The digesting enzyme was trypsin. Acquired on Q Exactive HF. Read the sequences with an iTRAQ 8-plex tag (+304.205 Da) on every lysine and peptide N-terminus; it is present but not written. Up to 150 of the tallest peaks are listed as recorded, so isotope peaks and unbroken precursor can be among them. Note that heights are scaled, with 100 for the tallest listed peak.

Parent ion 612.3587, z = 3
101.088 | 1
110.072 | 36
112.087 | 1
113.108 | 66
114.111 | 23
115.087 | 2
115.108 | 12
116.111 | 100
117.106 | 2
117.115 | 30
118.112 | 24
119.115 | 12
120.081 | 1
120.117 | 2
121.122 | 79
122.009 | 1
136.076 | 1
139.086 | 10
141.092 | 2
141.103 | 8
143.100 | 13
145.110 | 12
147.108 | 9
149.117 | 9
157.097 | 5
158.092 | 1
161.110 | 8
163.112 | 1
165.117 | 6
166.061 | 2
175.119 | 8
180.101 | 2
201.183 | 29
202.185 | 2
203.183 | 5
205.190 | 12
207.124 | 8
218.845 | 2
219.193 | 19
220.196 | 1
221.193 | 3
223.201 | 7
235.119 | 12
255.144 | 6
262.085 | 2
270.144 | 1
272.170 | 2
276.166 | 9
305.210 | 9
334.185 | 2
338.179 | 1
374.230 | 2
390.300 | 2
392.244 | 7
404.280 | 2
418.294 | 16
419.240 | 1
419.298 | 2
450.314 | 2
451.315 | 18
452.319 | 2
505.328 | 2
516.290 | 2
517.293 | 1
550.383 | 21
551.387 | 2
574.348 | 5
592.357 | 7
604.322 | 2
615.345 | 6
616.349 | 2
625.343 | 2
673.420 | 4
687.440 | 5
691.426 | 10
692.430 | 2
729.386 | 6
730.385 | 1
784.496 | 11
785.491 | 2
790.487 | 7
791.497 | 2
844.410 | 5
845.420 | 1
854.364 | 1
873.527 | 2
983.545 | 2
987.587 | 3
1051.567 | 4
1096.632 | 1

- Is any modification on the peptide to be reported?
  Yes. To be listed: oxidation on M6.

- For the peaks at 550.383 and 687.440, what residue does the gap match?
  The residue matching the gap of 137.057 is histidine (H), residue mass 137.059.

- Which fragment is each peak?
  Imm-H	110.07
reporter	113.11
reporter	114.11
reporter	115.11
reporter	116.11
reporter	117.11
reporter	117.12
reporter	118.11
reporter	119.12
reporter	120.12
reporter	121.12
whole tag	305.21
internal-PHV	334.19
a1	390.30
b1	418.29
b1+i	419.30
y1	451.32
y1+i	452.32
b2	505.33
y2	550.38
y2+i	551.39
b3-H2O	574.35
b3	592.36
b4-H2O	673.42
y3	687.44
b4	691.43
b4+i	692.43
y4	784.50
b5	790.49
b5+i	791.50
b6-CH4SO	873.53
b7	1051.57

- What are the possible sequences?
  1. ISSVVM(+15.99)NPHVK 0.99

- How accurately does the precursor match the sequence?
  The error is -2.9 ppm relative to the theoretical m/z of 612.3605.

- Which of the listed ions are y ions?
  y1, y2, y3 and y4.